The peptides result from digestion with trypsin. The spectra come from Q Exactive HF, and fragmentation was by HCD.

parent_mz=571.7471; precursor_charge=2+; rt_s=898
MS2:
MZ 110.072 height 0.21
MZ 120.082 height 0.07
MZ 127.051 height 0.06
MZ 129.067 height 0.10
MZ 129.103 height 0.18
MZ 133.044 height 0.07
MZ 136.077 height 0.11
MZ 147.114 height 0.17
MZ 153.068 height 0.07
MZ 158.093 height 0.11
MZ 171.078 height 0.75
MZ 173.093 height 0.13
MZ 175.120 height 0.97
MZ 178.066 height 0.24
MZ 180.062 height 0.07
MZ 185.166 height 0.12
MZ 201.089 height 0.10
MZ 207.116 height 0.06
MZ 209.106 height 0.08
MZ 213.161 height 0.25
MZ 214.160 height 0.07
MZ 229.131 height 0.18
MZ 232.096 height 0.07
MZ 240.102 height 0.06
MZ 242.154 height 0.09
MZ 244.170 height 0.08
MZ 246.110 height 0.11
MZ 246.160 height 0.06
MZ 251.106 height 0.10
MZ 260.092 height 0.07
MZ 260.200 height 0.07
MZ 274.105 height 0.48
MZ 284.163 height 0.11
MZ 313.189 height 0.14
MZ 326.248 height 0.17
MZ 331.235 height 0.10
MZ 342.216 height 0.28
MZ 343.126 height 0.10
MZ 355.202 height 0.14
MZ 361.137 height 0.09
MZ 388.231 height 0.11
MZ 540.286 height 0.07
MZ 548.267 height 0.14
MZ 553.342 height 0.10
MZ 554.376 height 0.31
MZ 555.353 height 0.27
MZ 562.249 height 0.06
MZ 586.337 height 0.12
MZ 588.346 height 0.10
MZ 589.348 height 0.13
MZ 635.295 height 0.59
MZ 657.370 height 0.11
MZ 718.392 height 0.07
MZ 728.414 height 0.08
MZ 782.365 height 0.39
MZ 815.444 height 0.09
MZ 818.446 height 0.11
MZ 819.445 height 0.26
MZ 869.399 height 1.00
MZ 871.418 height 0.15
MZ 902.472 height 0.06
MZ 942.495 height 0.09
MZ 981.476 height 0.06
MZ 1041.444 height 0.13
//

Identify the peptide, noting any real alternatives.
1. TD(cam)SFSC(cam)NVR [0.90]

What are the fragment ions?
869.399: y7+
175.120: y1+
635.295: y5+
274.105: b2+
782.365: y6+
548.267: y4+
1041.444: y8+
158.093: y1-NH3+
246.110: a2+
388.231: y3+
343.126: b3-H2O+
361.137: b3+
133.044: imm C(cam)
120.082: imm F